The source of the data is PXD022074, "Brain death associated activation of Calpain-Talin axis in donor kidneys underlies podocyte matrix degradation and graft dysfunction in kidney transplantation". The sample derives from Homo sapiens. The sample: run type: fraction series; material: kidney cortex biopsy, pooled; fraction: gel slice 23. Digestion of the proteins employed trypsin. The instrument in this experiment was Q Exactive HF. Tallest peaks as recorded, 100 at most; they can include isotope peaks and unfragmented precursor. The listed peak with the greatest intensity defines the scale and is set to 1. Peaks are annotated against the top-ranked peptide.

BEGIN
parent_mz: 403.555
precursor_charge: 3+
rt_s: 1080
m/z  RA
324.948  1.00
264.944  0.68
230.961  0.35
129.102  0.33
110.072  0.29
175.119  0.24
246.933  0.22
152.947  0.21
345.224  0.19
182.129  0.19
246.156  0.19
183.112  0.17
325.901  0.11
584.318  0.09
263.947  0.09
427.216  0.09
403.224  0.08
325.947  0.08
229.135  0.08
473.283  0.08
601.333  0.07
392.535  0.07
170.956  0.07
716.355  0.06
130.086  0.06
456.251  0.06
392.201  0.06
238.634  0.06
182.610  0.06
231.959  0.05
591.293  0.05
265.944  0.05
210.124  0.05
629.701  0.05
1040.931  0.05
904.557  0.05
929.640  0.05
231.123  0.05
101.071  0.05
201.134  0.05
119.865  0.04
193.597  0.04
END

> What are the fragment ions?
175.119 [y1] | 246.156 [y2] | 345.224 [y3] | 473.283 [y4] | 601.333 [y5] | 427.216 [y7++] | 456.251 [y4-NH3] | 584.318 [y5-NH3] | 210.124 [b2-H2O] | 238.634 [b4-NH3++] | 591.293 [b5-NH3] | 101.071 [a1] | 110.072 [H immonium]

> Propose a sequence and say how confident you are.
QVKHDQQVAR
How sure: confident, 99%